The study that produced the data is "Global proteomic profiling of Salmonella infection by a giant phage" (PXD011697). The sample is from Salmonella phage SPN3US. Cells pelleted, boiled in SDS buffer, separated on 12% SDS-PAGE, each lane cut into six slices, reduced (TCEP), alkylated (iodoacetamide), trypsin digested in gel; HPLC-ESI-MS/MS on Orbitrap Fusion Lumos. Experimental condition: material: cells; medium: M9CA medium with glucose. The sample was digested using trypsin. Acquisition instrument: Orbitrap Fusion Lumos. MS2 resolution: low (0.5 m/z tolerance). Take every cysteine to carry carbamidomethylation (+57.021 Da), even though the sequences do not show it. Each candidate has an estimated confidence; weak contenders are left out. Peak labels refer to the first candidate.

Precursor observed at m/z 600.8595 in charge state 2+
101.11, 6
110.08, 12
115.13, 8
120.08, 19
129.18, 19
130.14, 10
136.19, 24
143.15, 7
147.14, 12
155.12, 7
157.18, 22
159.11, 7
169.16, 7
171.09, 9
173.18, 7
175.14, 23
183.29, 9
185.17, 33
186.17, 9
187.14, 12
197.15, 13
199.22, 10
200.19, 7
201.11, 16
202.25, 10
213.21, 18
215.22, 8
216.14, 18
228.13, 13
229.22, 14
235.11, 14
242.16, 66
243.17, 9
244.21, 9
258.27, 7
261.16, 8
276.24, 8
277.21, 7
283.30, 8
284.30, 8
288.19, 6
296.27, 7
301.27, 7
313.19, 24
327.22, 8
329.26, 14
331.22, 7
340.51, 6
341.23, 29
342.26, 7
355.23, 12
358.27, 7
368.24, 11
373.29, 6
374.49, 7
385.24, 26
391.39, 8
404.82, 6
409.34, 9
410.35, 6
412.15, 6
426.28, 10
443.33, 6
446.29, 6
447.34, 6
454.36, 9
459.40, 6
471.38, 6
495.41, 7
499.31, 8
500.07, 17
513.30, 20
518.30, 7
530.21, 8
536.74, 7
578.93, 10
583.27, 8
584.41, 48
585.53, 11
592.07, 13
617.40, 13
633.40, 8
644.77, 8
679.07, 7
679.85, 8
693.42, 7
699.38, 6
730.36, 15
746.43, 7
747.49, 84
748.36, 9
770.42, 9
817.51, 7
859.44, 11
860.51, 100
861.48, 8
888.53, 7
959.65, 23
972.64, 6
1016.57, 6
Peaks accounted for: y1 (175.14), y2 (288.19), y3 (385.24), y4 (513.30), y5 (584.41), y6 (747.49), y7 (860.51), y8 (959.65), b2 (129.18), b3 (242.16), b4 (341.23), b5 (454.36), b6 (617.40), y1-H2O (157.18), y3-NH3 (368.24), y4-H2O (495.41), y6-NH3 (730.36), a2 (101.11), a4 (313.19), a5 (426.28), prec-H2O++ (592.07), immonium Y (136.19), y5 13C (585.53), y6 13C (748.36), y7 13C (861.48)
Peptide: GALVLYAQPIR, probability 0.99
Formula: C56H93N15O14
Intensity explained: 48%
Bond coverage: 9 of 10
Precursor neutral mass: 1199.704 Da
Stretches of unproven order: G1-A2